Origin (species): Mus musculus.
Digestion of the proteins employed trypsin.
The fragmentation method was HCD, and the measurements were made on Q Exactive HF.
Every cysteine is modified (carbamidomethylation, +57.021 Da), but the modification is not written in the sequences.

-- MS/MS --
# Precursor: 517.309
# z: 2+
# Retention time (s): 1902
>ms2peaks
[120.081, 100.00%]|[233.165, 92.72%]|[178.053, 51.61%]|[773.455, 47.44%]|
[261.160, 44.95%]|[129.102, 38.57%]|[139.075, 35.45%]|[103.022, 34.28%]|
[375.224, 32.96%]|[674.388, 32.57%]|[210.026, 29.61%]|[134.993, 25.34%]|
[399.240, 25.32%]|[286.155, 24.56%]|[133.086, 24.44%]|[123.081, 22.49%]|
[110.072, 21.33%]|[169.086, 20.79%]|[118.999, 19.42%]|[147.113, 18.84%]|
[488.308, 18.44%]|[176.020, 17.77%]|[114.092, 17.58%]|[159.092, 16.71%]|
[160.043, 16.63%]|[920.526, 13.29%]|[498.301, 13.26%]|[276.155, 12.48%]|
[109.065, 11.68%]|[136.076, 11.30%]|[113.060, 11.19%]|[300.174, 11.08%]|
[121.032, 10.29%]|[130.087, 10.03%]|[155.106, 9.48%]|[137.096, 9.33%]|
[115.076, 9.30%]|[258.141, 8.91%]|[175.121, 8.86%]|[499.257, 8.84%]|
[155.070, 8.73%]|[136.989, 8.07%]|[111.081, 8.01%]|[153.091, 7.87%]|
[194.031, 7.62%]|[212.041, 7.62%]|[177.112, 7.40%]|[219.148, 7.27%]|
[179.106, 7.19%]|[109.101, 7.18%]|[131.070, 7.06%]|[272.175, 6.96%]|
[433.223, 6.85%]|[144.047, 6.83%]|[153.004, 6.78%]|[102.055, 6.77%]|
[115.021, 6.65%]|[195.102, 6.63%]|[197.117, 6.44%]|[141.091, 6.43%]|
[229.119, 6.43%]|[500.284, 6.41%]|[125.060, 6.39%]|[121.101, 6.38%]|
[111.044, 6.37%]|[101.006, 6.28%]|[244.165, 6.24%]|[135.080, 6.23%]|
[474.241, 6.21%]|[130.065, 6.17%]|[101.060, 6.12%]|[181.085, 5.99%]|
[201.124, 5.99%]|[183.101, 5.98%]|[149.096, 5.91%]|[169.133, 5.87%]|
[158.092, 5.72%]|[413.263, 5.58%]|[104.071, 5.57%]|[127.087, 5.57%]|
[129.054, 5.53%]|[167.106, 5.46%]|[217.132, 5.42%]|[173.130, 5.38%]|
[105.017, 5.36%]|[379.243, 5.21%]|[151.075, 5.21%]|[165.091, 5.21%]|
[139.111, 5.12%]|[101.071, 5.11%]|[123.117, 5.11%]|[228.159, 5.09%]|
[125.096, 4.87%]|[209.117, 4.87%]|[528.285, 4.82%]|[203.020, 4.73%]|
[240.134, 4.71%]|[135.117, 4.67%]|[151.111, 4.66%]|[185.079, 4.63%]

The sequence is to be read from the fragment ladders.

The precursor, m/z 517.309 with charge state 2+, has neutral mass 1032.603 Da.

y ions in order from the C-terminus, measured from water plus a proton (19.018):
y1 147.113: +128.095 = K
y2 276.155: +129.042 = E
y3 375.224: +99.069 = V
y4 488.308: +113.084 = L/I
y5 674.388: +186.080 = W
y6 773.455: +99.067 = V
y7 920.526: +147.071 = F
Whole peptide (MH+) minus the last y ion: 113.08 = L/I

It matches LFVWIVEK, which is 1032.601 Da by calculation. Note that the steps do not separate L from I.

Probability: 99%
Peak annotations: 147.113: y1; 276.155: y2; 375.224: y3; 488.308: y4; 674.388: y5; 773.455: y6; 920.526: y7; 261.160: b2; 129.102: y1-18; 130.087: y1-17; 233.165: a2; 399.240: internal VWI; 433.223: internal FVW; 528.285: internal WIVE; 102.055: Imm-E; 120.081: Imm-F; 159.092: Imm-W